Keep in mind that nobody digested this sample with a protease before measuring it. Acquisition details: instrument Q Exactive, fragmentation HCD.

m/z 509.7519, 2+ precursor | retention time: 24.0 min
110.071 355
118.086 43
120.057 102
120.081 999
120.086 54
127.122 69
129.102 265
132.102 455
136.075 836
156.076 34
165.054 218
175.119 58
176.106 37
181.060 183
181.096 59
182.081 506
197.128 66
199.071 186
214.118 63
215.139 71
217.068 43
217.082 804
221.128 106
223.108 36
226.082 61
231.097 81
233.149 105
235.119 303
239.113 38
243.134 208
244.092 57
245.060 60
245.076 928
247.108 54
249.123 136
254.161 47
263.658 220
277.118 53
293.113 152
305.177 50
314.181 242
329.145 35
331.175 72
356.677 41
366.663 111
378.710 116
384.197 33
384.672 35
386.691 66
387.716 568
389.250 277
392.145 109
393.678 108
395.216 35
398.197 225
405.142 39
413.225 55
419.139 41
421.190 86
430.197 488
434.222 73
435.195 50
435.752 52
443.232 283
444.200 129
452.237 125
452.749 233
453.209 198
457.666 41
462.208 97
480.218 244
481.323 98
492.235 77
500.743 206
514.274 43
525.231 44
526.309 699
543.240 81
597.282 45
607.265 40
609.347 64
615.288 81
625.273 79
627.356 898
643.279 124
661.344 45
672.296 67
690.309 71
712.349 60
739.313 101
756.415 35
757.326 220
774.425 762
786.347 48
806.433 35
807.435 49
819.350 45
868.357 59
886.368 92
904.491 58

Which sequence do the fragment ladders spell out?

With a charge of 2+, the precursor at m/z 509.7519 amounts to 1017.489 Da as a neutral molecule.

The y-ion series, read from the C-terminus, with a start of 19.018 (water plus a proton):
y1 132.102: +113.084 = L/I
y2 233.149: +101.047 = T
y3 389.250: +156.101 = R
y4 526.309: +137.059 = H
y5 627.356: +101.047 = T
y6 774.425: +147.069 = F
Step from the final y ion to the whole peptide (MH+): 244.07 = perhaps D + E, or M(+15.99) + P (order unknown)

b ladder, read from the N-terminal end, beginning with a proton (1.007):
b2 245.076: +244.069 = perhaps D + E, or M(+15.99) + P (order unknown)
b3 392.145: +147.069 = F
b 786.347: +394.202 = an unassigned stretch
Last b ion to MH+ minus water: 214.14 = perhaps L/I + T (order unknown)

These steps get as far as <244.069>FTHRTL, leaving the gaps open. L stands for leucine or isoleucine, which have the same mass.

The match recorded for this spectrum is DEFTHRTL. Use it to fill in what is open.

DE accounts for the 244.069 gap (calc. 244.070).
The peptide's calculated mass is 1017.488 Da.

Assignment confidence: almost certain
Identified fragments: y1 = 132.102, y2 = 233.149, y3 = 389.250, y4 = 526.309, y4++ = 263.658, y5 = 627.356, y5++ = 314.181, y6 = 774.425, y6++ = 387.716, y7++ = 452.237, b2 = 245.076, b3 = 392.145, b6 = 786.347, b6++ = 393.678, b7++ = 444.200, y2-H2O = 215.139, y5-H2O = 609.347, y5-H2O++ = 305.177, y6-H2O = 756.415, y6-H2O++ = 378.710, y7-H2O++ = 443.232, b6-H2O++ = 384.672, b7-H2O++ = 435.195, a2 = 217.082, parent-H2O++ = 500.743, int FT-CO = 221.128, int TH = 239.113, int FT = 249.123, int EF = 277.118, int THR = 395.216, H immonium = 110.071, F immonium = 120.081